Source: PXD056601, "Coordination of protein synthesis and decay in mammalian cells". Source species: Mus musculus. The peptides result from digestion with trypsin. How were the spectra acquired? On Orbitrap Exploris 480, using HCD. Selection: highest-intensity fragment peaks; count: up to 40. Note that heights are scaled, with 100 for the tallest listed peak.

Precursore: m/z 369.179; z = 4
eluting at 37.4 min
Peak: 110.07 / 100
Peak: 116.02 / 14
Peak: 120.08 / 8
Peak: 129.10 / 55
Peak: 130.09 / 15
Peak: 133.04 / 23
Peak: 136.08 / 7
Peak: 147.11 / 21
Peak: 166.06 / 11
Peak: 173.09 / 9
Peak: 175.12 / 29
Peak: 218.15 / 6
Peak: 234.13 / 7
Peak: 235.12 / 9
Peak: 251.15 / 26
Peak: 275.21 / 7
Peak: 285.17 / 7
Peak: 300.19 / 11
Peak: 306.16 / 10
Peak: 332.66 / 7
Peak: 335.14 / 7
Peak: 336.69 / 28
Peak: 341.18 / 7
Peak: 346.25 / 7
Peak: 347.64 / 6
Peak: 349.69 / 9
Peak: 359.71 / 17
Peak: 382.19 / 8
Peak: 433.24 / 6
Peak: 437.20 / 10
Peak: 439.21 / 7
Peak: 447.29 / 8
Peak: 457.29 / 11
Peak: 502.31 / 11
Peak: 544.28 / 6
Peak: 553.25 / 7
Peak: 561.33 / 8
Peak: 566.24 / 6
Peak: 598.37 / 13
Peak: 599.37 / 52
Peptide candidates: {"IHMGNC(+57.02)AENTAKK": "99%"}
Mods: carbamidomethylation on C6 | Elemental formula: C59H100N20O20S2 | Calculated monoisotopic mass: 1472.6864 Da | Explained intensity: 52% | Bond coverage: 9 of 12 | Protein match: Acetyl-CoA acetyltransferase, mitochondrial (Acat1, Q8QZT1) | Position in protein: 188-200 | Species: Mus musculus | Precursor neutral mass: 1472.687 Da
Ion assignments: 110.07 H immonium | 129.10 y1-H2O | 336.69 y6-H2O^2 | 251.15 b2 | 133.04 C(cam) immonium | 147.11 y1 | 130.09 y1-NH3 | 447.29 y4 | 561.33 y5 | 382.19 b3 | 275.21 y2 | 553.25 b5 | 439.21 b4 | 346.25 y3